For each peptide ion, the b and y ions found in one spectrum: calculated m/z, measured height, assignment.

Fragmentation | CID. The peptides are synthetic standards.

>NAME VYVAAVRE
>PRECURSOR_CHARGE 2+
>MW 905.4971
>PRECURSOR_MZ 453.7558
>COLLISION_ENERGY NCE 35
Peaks
(148.060 0.03) "y1"
(263.139 0.58) "b2"
(304.162 0.08) "y2"
(322.690 0.05) "y6(2+)"
(362.207 0.30) "b3"
(380.229 0.12) "b7(2+)"
(403.230 0.15) "y3"
(404.222 0.05) "y7(2+)"
(433.245 0.14) "b4"
(474.267 0.25) "y4"
(504.282 0.11) "b5"
(545.304 0.57) "y5"
(603.350 0.06) "b6"
(644.373 1.00) "y6"
(759.451 0.11) "b7"
(807.436 0.03) "y7"

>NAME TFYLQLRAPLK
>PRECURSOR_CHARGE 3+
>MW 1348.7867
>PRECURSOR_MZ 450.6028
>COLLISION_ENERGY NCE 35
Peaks
(249.123 0.08) "b2"
(413.269 0.01) "y7(2+)"
(469.811 0.04) "y8(2+)"
(551.343 1.00) "y9(2+)"
(624.877 0.05) "y10(2+)"

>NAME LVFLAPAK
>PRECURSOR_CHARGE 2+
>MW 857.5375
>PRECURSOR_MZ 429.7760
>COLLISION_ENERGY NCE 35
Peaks
(213.160 0.39) "b2"
(315.203 0.04) "y3"
(323.700 0.07) "y6(2+)"
(360.228 0.06) "b3"
(386.240 0.09) "y4"
(473.312 0.04) "b4"
(499.324 0.07) "y5"
(544.349 0.02) "b5"
(646.392 1.00) "y6"
(745.461 0.02) "y7"

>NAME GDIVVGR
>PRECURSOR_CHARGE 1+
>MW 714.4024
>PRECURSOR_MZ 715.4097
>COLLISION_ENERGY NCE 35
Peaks
(286.140 0.03) "b3"
(385.208 0.04) "b4"
(484.277 0.02) "b5"
(543.361 1.00) "y5"

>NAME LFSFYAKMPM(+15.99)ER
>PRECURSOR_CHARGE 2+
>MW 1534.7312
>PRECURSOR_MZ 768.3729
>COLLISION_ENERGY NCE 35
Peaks
(261.160 0.04) "b2"
(348.192 0.08) "b3"
(439.715 0.08) "y7(2+)"
(451.197 0.12) "y3"
(521.246 0.04) "y8(2+)"
(548.250 0.79) "y4"
(594.781 0.21) "y9(2+)"
(616.796 0.08) "b10(2+)"
(638.297 0.54) "y10(2+)"
(658.324 0.08) "b5"
(679.290 1.00) "y5"
(711.831 0.25) "y11(2+)"
(729.361 0.21) "b6"
(807.385 0.54) "y6"
(857.456 0.17) "b7"
(878.422 0.58) "y7"
(988.496 0.50) "b8"
(1041.486 0.38) "y8"
(1188.554 0.04) "y9"
(1275.586 0.12) "y10"
(1361.627 0.04) "b11"

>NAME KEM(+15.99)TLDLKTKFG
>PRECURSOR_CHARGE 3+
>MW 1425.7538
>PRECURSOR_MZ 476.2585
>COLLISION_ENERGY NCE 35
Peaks
(223.108 0.03) "y2"
(290.676 0.05) "y5(2+)"
(310.160 0.04) "b5(2+)"
(347.218 1.00) "y6(2+)"
(351.203 0.02) "y3"
(405.180 0.03) "b3"
(424.215 0.14) "b7(2+)"
(452.250 0.23) "y4"
(461.274 0.06) "y8(2+)"
(488.263 0.02) "b8(2+)"
(506.228 0.03) "b4"
(511.798 0.02) "y9(2+)"
(580.345 0.07) "y5"
(585.315 0.05) "y10(2+)"
(602.834 0.06) "b10(2+)"
(619.312 0.04) "b5"
(649.837 0.18) "y11(2+)"
(676.368 0.03) "b11(2+)"
(693.429 0.02) "y6"
(734.339 0.48) "b6"
(808.456 0.02) "y7"
(847.423 0.02) "b7"

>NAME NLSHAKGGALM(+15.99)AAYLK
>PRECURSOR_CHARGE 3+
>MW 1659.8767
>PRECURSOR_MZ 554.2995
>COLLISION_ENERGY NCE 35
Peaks
(228.134 0.08) "b2"
(260.197 0.02) "y2"
(262.135 0.01) "b5(2+)"
(315.166 0.02) "b3"
(356.689 0.01) "y6(2+)"
(413.231 0.03) "y7(2+)"
(418.722 0.02) "b9(2+)"
(423.260 0.03) "y3"
(452.225 0.04) "b4"
(475.264 0.05) "b10(2+)"
(494.297 0.04) "y4"
(505.771 0.03) "y10(2+)"
(523.262 0.05) "b5"
(548.782 0.13) "b11(2+)"
(565.334 0.06) "y5"
(569.818 0.03) "y11(2+)"
(584.301 0.02) "b12(2+)"
(605.337 0.09) "y12(2+)"
(619.819 0.05) "b13(2+)"
(651.357 0.02) "b6"
(673.866 0.31) "y13(2+)"
(701.351 0.06) "b14(2+)"
(708.379 0.03) "b7"
(712.370 0.09) "y6"
(717.382 1.00) "y14(2+)"
(757.893 0.07) "b15(2+)"
(773.924 0.04) "y15(2+)"
(825.454 0.03) "y7"
(836.437 0.02) "b9"
(1010.534 0.04) "y10"